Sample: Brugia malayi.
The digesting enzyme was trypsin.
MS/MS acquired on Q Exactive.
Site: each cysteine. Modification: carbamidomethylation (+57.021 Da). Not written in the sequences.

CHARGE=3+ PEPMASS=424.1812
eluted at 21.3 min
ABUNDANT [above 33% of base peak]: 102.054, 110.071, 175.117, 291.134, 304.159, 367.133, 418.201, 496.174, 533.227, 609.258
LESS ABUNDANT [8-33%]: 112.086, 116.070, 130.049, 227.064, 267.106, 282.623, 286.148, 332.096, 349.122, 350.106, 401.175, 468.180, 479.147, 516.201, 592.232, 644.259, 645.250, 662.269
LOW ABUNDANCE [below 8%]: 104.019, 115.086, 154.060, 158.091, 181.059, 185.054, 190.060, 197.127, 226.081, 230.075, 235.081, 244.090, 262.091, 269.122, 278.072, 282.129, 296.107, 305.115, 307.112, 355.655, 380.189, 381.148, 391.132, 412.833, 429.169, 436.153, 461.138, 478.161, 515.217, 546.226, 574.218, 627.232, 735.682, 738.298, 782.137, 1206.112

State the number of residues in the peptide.
Peptide length = 10 residues.

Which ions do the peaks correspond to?
y1 +R: 175.117
y2 +E: 304.159
y3 +N: 418.201
y4 +D: 533.227
y5 +E: 662.269
b2 +DN: 230.075
b3 +H: 367.133
b4 +E: 496.174
b5 +L: 609.258
b6 +E: 738.298
y1-17: 158.091
y2-18: 286.148
y3-17: 401.175
y4-18: 515.217
y4-17: 516.201
y5-18: 644.259
b3-18: 349.122
b3-17: 350.106
b4-18: 478.161
b4-17: 479.147
b5-17: 592.232
a4: 468.180
internal NE-18: 226.081
internal NE: 244.090
internal HE: 267.106
internal HEL: 380.189
internal NHE: 381.148
immonium E: 102.054
immonium H: 110.071
immonium R-17: 112.086

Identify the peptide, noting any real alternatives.
DNHELEDNER
Confidence: firm
Next best: -